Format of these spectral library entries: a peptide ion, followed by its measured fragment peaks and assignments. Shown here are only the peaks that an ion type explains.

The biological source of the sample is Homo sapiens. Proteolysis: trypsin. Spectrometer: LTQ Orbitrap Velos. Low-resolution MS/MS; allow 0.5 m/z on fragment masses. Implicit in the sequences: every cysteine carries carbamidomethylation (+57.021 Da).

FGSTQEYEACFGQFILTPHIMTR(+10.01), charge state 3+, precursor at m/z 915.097
382.7	132	y6^2
433.3	88	y7^2
489.9	98	y8^2
632.3	90	b6-H2O
650.2	160	b6
651.3	88	b6 13C
684.3	106	y11^2
712.5	207	y12^2
764.4	999	y6
765.4	427	y6 13C
813.1	190	b7
827.0	877	b14^2
865.2	983	y7
866.2	694	y7 13C
901.6	869	y15^2
965.8	411	y16^2
978.4	589	y8
979.5	375	y8 13C
1047.3	647	y17^2
1091.5	447	y9
1092.6	221	y9 13C
1111.8	545	y18^2
1226.7	167	y20^2
1238.7	133	y10
1320.5	91	b11
1652.5	84	b14
Confidence: confident